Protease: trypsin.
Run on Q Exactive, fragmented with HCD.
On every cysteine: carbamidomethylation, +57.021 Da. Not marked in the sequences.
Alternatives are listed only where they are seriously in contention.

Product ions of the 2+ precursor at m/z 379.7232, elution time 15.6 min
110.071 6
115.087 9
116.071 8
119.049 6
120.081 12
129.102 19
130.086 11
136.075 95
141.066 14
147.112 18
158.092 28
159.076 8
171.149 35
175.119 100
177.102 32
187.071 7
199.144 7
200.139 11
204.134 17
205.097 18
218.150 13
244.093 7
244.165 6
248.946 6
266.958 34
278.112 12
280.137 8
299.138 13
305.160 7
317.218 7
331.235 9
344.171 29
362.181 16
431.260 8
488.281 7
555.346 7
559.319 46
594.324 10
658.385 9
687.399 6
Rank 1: ADQLLAK
Conf.: 85%
Other candidates: none close
Modifications: none
Theoretical neutral mass: 757.4334 Da
Error: -2.0 ppm
Order not shown by the fragments: Q3-L4
Peak annotations:
110.071 6 ?
115.087 9 ?
116.071 8 ?
119.049 6 ?
120.081 12 ?
129.102 19 y1-H2O
130.086 11 y1-NH3
136.075 95 ?
141.066 14 ?
147.112 18 y1
158.092 28 ?
159.076 8 a2
171.149 35 ?
175.119 100 ?
177.102 32 ?
187.071 7 b2
199.144 7 ?
200.139 11 y2-H2O
204.134 17 ?
205.097 18 ?
218.150 13 y2
244.093 7 ?
244.165 6 ?
248.946 6 ?
266.958 34 ?
278.112 12 ?
280.137 8 ?
299.138 13 ?
305.160 7 ?
317.218 7 ?
331.235 9 y3
344.171 29 ?
362.181 16 ?
431.260 8 ?
488.281 7 ?
555.346 7 y5-NH3
559.319 46 ?
594.324 10 b6-H2O
658.385 9 ?
687.399 6 y6